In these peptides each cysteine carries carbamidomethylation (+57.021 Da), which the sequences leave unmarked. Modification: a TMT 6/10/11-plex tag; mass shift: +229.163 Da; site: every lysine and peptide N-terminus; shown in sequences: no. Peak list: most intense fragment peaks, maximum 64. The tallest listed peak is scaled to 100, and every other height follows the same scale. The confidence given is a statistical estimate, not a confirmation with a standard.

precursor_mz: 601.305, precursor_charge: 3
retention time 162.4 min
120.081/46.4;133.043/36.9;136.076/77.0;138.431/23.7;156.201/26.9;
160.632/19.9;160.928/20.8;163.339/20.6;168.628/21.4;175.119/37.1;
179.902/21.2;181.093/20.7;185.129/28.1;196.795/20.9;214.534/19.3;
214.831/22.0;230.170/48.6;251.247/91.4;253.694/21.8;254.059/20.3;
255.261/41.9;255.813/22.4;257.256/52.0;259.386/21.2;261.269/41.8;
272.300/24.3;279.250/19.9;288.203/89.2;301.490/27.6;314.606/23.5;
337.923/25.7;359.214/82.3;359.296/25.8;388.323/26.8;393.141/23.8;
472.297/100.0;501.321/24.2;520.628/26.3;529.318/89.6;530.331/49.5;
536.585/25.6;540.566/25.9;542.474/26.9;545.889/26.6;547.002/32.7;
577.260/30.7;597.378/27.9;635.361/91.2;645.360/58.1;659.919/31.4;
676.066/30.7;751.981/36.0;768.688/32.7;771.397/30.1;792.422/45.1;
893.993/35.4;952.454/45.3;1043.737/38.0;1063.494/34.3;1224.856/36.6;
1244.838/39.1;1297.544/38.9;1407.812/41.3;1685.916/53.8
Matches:
1. ELYSQCFDELIR (very high, 99%)
PTMs: only the fixed ones | Chemical formula: C77[13C]4H125N18[15N]O25S | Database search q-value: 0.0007 | From protein: Dynein light intermediate chain, axonemal (MGAL_10B056931, A0A8B6HSL7) | Protein positions: 125-136
Matched peaks:
imm. F	120.081
imm. C(cam)	133.043
imm. Y	136.076
y1	175.119
cleaved tag	230.170
y2	288.203
b1	359.214
b2	472.297
y4	530.331
b3	635.361
y5	645.360
y6	792.422
y7	952.454
y8-NH3	1063.494

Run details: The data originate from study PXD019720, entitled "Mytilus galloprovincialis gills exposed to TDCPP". Material from Mytilus galloprovincialis was analysed. Peptides were generated by digestion with trypsin. Run on LTQ Orbitrap Elite.